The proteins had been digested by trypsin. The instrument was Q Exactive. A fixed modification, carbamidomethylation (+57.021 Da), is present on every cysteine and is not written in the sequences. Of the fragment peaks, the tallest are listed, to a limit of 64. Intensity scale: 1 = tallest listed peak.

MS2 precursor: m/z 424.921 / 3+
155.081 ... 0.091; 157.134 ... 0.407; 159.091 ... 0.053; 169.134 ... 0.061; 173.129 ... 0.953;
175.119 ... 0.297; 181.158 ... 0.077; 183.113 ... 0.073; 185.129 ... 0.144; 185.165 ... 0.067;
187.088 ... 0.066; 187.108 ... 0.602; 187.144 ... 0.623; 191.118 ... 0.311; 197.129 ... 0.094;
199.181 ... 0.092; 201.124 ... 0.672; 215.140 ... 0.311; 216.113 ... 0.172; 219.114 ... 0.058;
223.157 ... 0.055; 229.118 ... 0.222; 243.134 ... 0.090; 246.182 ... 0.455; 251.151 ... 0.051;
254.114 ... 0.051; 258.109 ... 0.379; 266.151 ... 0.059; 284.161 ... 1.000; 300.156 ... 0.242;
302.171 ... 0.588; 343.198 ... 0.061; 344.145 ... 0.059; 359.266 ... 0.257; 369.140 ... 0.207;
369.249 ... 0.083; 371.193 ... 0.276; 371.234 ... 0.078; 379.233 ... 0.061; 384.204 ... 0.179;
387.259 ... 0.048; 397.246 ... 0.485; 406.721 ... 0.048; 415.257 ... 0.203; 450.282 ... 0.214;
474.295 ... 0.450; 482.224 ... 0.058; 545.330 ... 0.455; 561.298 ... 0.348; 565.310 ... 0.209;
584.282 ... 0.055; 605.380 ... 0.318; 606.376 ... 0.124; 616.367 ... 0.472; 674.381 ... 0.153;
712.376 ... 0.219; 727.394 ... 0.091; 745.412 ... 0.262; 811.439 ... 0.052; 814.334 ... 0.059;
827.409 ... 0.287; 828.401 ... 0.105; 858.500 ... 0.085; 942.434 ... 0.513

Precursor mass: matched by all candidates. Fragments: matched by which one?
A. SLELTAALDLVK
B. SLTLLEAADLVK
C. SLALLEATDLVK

Selected: B, SLTLLEAADLVK.

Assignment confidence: 0.99
Peak annotations:
m/z 284.161: b3-H2O
m/z 173.129: a2
m/z 201.124: b2
m/z 187.144: int. LT-CO
m/z 302.171: b3
m/z 397.246: b4-H2O
m/z 616.367: y6
m/z 246.182: y2
m/z 545.330: y5
m/z 474.295: y4
m/z 258.109: int. AAD
m/z 215.140: int. LT
m/z 371.193: int. AADL
m/z 745.412: y7
m/z 359.266: y3
m/z 300.156: int. ADL
m/z 229.118: int. DL
m/z 415.257: b4
m/z 197.129: int. LT-H2O
m/z 727.394: y7-H2O
m/z 243.134: int. LE
m/z 858.500: y8
m/z 183.113: b2-H2O
m/z 387.259: a4